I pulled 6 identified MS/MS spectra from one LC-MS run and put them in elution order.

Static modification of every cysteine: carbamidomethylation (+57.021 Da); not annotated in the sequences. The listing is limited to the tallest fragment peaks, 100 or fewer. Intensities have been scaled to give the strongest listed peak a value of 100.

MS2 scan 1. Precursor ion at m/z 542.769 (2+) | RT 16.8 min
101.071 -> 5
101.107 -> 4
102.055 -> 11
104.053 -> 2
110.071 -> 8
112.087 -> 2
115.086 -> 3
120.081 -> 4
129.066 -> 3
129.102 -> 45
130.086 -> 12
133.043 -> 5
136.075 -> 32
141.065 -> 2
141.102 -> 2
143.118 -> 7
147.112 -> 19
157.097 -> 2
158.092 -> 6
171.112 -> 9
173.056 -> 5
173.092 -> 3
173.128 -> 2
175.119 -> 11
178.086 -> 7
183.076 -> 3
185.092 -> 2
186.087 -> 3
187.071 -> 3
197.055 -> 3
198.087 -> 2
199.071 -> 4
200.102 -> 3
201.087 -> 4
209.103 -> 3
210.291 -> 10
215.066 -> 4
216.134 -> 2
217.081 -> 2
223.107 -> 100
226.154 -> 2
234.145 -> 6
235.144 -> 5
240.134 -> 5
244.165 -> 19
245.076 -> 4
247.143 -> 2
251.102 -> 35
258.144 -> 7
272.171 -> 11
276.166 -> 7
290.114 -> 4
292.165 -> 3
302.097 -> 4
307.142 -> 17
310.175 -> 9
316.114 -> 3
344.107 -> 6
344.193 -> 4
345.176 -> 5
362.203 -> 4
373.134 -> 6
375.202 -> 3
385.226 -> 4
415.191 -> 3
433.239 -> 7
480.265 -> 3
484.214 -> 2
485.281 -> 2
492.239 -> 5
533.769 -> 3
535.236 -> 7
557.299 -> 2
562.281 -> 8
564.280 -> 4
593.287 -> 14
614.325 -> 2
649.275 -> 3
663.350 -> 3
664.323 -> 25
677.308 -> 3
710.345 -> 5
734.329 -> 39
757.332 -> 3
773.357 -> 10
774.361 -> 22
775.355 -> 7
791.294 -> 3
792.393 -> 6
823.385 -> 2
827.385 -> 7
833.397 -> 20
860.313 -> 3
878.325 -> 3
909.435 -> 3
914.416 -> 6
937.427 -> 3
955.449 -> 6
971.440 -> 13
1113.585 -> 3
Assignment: LGSYATSETR (very strong, 99%)
Molecular formula: C45H73N13O18; Protein match: Cysteine-rich with EGF-like domain protein 2 isoform X1 (LOC116304900, A0A6P8IU30)
Assignments: E immonium (102.055) | R-NH3 immonium (112.087) | Y immonium (136.075) | a2+ (143.118) | y1-NH3+ (158.092) | b2+ (171.112) | y1+ (175.119) | b3-H2O+ (240.134) | b3+ (258.144) | y2+ (276.166) | b5+ (492.239) | b6+ (593.287) | y6+ (664.323) | y7+ (827.385) | y8+ (914.416) | y9+ (971.440)

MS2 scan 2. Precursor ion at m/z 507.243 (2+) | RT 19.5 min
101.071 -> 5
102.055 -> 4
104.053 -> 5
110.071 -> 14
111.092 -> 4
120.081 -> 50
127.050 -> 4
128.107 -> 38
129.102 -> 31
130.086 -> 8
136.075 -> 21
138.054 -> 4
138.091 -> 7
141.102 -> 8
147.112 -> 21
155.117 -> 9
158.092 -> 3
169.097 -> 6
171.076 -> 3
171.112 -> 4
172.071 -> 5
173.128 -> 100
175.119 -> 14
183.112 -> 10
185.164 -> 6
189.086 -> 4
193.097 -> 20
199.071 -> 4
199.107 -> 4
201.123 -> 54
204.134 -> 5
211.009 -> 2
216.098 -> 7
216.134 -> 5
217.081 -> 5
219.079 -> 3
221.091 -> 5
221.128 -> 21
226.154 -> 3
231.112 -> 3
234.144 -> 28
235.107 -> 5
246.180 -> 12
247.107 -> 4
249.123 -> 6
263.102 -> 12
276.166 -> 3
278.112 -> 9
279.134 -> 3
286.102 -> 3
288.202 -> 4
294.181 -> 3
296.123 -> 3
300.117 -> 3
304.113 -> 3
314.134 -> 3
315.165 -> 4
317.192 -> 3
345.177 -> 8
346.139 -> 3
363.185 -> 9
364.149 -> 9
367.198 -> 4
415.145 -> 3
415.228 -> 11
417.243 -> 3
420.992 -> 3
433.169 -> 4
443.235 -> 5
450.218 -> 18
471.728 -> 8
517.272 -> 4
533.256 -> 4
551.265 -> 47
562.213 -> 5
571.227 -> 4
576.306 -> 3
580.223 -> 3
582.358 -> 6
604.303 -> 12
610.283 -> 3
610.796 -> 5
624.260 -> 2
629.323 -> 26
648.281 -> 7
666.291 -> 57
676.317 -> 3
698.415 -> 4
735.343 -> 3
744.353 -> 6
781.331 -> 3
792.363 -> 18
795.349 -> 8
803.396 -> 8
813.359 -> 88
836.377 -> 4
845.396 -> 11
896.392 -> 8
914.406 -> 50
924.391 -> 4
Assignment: VTFDTSESK (very strong, 99%)
Molecular formula: C43H68N10O18; Protein match: Dynein heavy chain, cytoplasmic (LOC116299720, A0A6P8I8B9)
Assignments: E immonium (102.055) | F immonium (120.081) | y1-H2O+ (129.102) | y1-NH3+ (130.086) | y1+ (147.112) | int TS-H2O (171.076) | a2+ (173.128) | b2-H2O+ (183.112) | int TS (189.086) | int DT-H2O (199.071) | b2+ (201.123) | y2-H2O+ (216.134) | int DT (217.081) | int TF-CO (221.128) | int TF-H2O (231.112) | y2+ (234.144) | int FD-CO (235.107) | int TF (249.123) | int FD (263.102) | int DTS-H2O (286.102) | int DTS (304.113) | y3-H2O+ (345.177) | int TFD-H2O (346.139) | y3+ (363.185) | int TFD (364.149) | y4+ (450.218) | y5-H2O+ (533.256) | y5+ (551.265) | y6-H2O+ (648.281) | y6+ (666.291) | y7-H2O+ (795.349) | y7+ (813.359) | y8-H2O+ (896.392) | y8+ (914.406)
Likely also present: GYGMSAEAAR, 2+, precursor 506.73. Ions: y1+ (175.119) | b2+ (221.091) | b3+ (278.112) | y3+ (317.192) | y5+ (517.272) | y6+ (604.303) | y7+ (735.343) | y8+ (792.363)

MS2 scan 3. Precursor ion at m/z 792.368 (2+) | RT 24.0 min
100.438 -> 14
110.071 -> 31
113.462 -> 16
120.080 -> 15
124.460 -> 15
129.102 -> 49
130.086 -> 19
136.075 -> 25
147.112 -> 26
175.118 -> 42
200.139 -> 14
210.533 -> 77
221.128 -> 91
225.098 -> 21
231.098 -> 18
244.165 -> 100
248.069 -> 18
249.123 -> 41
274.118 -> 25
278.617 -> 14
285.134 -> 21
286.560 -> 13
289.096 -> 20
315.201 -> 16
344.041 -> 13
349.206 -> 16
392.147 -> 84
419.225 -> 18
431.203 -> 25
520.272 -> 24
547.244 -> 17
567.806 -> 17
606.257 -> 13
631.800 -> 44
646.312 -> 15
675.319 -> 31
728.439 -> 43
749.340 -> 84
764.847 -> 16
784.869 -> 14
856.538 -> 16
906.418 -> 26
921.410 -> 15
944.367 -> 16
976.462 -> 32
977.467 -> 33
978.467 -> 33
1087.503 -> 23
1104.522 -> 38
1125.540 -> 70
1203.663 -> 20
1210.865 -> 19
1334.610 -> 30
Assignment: YASHFDVTSSSSAPK (very strong, 99%)
Molecular formula: C69H102N18O25; Protein match: Arsenite methyltransferase (LOC116304912, A0A6P8IX11)
Assignments: H immonium (110.071) | F immonium (120.080) | y1-H2O+ (129.102) | y1-NH3+ (130.086) | Y immonium (136.075) | y1+ (147.112) | y2+ (244.165) | y3+ (315.201) | b5+ (606.257) | y12++ (631.800) | y13++ (675.319) | b8+ (921.410) | y10+ (978.467) | y11+ (1125.540)

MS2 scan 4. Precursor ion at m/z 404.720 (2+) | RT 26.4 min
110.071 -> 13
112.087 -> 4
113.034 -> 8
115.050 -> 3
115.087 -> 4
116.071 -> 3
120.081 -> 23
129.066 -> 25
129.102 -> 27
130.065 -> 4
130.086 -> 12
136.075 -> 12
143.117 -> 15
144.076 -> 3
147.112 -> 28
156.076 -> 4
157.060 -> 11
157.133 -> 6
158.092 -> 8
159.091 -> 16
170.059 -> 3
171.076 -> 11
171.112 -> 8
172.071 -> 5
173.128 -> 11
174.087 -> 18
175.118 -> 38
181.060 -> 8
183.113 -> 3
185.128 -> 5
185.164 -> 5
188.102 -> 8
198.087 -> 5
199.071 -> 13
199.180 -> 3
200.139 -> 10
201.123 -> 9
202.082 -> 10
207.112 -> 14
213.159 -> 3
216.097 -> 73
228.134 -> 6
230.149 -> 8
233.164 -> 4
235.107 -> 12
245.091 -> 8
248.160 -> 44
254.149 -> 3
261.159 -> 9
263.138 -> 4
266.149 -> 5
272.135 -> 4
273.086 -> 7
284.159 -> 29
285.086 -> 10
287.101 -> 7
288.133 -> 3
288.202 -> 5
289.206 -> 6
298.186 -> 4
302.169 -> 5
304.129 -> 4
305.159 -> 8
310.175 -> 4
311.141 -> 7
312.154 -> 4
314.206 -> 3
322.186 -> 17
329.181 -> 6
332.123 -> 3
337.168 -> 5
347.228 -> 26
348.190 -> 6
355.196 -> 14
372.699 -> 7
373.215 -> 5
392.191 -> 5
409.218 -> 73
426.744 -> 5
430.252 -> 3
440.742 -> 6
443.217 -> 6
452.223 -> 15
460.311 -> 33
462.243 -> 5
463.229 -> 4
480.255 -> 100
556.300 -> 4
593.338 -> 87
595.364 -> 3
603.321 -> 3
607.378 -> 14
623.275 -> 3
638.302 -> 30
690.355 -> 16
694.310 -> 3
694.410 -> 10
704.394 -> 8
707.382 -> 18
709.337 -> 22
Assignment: TNLASFR (very strong, 99%)
Molecular formula: C35H57N11O11; Protein match: Uncharacterized protein LOC116304714 (LOC116304714, A0A6P8ITV1)
Assignments: R-NH3 immonium (112.087) | F immonium (120.081) | int LA-CO (157.133) | y1-NH3+ (158.092) | y1+ (175.118) | int LA (185.128) | a2+ (188.102) | b2-H2O+ (198.087) | b2-NH3+ (199.071) | int NL-CO (200.139) | int SF-CO (207.112) | b2+ (216.097) | int NL (228.134) | int SF (235.107) | y2-NH3+ (305.159) | b3-NH3+ (312.154) | y2+ (322.186) | b3+ (329.181) | y3-NH3+ (392.191) | y3+ (409.218) | y4-H2O+ (462.243) | y4-NH3+ (463.229) | y4+ (480.255) | y5+ (593.338) | y6-NH3+ (690.355) | y6+ (707.382)

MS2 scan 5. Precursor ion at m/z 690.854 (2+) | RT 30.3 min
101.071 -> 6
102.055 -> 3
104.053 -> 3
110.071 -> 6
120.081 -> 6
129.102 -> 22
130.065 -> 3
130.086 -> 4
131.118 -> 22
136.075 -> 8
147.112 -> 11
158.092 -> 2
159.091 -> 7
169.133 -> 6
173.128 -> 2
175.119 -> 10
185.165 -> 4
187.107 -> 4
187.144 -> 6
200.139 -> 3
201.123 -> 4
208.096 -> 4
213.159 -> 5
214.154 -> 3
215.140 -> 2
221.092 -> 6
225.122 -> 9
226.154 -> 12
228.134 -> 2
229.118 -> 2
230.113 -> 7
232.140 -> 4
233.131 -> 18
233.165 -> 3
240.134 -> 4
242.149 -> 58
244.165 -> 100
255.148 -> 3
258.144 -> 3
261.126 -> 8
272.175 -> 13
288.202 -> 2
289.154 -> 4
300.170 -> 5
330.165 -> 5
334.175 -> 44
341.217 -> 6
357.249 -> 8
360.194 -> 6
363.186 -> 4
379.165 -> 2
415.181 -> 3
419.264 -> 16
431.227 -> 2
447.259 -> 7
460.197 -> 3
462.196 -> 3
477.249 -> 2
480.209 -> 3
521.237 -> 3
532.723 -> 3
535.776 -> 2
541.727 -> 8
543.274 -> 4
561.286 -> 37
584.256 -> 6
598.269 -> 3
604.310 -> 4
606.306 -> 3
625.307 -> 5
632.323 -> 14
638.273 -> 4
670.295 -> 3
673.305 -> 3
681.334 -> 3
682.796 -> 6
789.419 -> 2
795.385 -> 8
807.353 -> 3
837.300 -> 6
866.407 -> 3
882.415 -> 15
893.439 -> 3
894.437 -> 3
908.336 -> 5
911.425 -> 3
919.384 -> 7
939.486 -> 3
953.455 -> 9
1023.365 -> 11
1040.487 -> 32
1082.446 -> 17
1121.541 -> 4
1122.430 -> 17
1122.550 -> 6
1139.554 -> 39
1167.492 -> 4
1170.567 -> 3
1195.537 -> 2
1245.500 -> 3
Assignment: IQVSASYAPTSEK (very strong, 99%)
Molecular formula: C60H97N15O22; Protein match: Synaptotagmin-16-like isoform X1 (LOC116305838, A0A6P8J1P5)
Assignments: Q immonium (101.071) | E immonium (102.055) | y1-H2O+ (129.102) | y1-NH3+ (130.086) | Y immonium (136.075) | y1+ (147.112) | a2+ (214.154) | b2-NH3+ (225.122) | b2+ (242.149) | y2-H2O+ (258.144) | b3+ (341.217) | y3+ (363.186) | int PTSE (415.181) | y5-H2O+ (543.274) | y5+ (561.286) | y12-H2O++ (625.307) | y6+ (632.323) | y7+ (795.385) | y8+ (882.415) | y9+ (953.455) | y10+ (1040.487) | y11-H2O+ (1121.541) | y11+ (1139.554)

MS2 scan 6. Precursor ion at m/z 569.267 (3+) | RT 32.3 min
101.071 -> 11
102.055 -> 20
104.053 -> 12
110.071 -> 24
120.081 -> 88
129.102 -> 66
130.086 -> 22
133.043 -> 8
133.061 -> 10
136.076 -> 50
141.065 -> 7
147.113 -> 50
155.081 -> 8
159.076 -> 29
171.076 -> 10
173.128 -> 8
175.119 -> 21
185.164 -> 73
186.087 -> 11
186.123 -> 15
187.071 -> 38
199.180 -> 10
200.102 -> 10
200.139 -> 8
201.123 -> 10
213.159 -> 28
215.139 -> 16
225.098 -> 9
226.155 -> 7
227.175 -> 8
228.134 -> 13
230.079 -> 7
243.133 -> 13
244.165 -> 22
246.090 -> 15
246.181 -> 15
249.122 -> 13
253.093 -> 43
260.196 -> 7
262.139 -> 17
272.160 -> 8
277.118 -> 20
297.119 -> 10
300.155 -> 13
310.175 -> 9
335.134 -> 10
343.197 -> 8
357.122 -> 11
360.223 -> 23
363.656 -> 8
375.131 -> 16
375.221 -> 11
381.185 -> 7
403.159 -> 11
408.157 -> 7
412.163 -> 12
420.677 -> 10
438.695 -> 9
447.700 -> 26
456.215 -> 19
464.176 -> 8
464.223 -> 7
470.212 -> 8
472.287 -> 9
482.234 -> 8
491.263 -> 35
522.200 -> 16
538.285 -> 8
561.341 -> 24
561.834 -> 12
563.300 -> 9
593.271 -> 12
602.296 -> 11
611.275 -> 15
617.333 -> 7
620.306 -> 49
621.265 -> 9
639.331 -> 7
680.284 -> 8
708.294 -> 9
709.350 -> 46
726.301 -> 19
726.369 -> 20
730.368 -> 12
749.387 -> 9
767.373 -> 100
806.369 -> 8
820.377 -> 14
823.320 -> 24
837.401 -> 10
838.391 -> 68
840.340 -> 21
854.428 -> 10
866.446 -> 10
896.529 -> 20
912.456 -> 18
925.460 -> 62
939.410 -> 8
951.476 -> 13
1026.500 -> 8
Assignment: DHKTEDNVFEMNVK (very strong, 99%)
Molecular formula: C72H112N20O26S; Protein match: Uncharacterized protein LOC116303895 (LOC116303895, A0A6P8IQZ9)
Assignments: E immonium (102.055) | M immonium (104.053) | H immonium (110.071) | F immonium (120.081) | y1-H2O+ (129.102) | y1-NH3+ (130.086) | y1+ (147.113) | a2+ (225.098) | y2+ (246.181) | b2+ (253.093) | y3-NH3+ (343.197) | int EMN-H2O (357.122) | y3+ (360.223) | b6++ (363.656) | int EMN (375.131) | b3+ (381.185) | int FEM (408.157) | b7-NH3++ (412.163) | b7++ (420.677) | b4-H2O+ (464.223) | b8++ (470.212) | b4+ (482.234) | y4+ (491.263) | int FEMN (522.200) | b5-H2O+ (593.271) | y5-H2O+ (602.296) | b5+ (611.275) | y5+ (620.306) | b6-H2O+ (708.294) | b6+ (726.301) | y6+ (767.373) | b7-NH3+ (823.320) | b7+ (840.340) | y7+ (866.446) | b8+ (939.410)

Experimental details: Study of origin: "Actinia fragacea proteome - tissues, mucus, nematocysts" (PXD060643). Sampled organism(s): Actinia fragacea. The sample was digested using trypsin. Spectra were acquired on Q Exactive HF.